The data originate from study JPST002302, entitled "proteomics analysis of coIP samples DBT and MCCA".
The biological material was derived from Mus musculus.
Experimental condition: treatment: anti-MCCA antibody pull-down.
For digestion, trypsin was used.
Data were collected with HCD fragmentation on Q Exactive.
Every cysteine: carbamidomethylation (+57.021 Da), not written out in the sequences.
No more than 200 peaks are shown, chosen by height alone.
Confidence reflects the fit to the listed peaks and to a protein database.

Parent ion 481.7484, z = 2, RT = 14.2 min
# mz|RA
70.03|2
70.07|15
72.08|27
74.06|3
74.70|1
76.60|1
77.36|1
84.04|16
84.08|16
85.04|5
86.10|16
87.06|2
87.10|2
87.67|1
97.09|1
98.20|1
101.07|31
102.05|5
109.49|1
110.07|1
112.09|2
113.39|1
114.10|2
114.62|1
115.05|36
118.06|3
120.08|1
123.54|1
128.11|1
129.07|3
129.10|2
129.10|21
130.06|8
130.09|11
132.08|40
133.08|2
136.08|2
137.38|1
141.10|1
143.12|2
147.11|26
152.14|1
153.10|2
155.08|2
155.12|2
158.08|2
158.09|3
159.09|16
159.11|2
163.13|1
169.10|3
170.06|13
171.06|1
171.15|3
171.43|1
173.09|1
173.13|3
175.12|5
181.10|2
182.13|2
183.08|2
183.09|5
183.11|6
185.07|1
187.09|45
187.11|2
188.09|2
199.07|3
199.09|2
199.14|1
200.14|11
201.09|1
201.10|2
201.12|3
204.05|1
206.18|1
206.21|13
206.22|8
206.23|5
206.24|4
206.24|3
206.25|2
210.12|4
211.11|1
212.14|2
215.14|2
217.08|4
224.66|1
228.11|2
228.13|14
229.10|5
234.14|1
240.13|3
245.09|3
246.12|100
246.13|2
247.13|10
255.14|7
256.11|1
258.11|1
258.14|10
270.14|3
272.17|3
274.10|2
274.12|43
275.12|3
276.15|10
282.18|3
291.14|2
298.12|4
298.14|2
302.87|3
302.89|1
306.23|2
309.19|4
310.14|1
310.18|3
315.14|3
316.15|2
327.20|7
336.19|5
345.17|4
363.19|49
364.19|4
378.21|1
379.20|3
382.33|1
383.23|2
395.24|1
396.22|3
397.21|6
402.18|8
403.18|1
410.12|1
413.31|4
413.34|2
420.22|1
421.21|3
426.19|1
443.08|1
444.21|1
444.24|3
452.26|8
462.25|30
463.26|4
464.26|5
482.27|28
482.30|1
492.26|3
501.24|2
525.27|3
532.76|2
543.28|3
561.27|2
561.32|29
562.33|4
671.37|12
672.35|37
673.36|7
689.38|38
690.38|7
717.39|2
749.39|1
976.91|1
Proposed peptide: SWQVVSEK
Probability correct: 99%
Modified residues: none
Molecular formula: C43H67N11O14
Explained intensity: 58%
Backbone bonds with an ion: 6 of 7
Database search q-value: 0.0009
From protein: Titin (Ttn, A2ASS6)
Position in protein: 30283-30290
Measured neutral mass: 961.482 Da
Residues whose order the peaks leave open: S1-W2
Identified fragments: 72.08 (immonium V), 84.04 (immonium E-H2O), 84.08 (immonium K-NH3), 101.07 (immonium Q), 102.05 (immonium E), 129.10 (y1-H2O), 130.09 (y1-NH3), 147.11 (y1), 159.09 (immonium W), 159.11 (int VS-CO), 169.10 (int VS-H2O), 171.15 (int VV-CO), 187.11 (int VS), 199.07 (int SE-H2O), 199.14 (int VV), 200.14 (int QV-CO), 217.08 (int SE), 228.13 (int QV), 246.12 (a2), 247.13 (a2 iso1), 256.11 (b2-H2O), 258.14 (y2-H2O), 274.12 (b2), 275.12 (b2 iso1), 276.15 (y2), 298.14 (int VSE-H2O), 315.14 (int WQ), 316.15 (int VSE), 327.20 (int QVV), 336.19 (y6-H2O++), 345.17 (y3-H2O), 363.19 (y3), 364.19 (y3 iso1), 402.18 (b3), 403.18 (b3 iso1), 444.24 (y4-H2O), 462.25 (y4), 463.26 (y4 iso1), 501.24 (b4), 561.32 (y5), 562.33 (y5 iso1), 671.37 (y6-H2O), 672.35 (y6-NH3), 673.36 (y6-NH3 iso1), 689.38 (y6), 690.38 (y6 iso1)